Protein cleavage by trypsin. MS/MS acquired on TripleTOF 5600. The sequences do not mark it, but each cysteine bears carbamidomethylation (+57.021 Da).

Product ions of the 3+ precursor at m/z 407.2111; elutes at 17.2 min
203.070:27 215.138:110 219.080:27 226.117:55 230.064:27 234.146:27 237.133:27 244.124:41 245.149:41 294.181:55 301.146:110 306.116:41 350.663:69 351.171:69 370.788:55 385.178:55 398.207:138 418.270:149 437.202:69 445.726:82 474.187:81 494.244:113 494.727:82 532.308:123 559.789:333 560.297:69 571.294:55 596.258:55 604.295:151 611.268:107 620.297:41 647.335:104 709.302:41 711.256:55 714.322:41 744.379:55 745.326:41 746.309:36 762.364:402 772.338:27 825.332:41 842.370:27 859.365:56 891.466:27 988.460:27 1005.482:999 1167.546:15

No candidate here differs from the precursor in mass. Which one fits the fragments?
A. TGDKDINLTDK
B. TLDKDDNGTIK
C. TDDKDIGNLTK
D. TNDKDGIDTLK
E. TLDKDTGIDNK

Best fit: B

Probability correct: 99%
Marked peaks:
1005.482	y9
762.364	y7
559.789	y10^2
418.270	y4
532.308	y5
494.244	y9-H2O^2
215.138	b2
647.335	y6
445.726	y8^2
494.727	y9-NH3^2
859.365	b8
745.326	y7-NH3
988.460	y9-NH3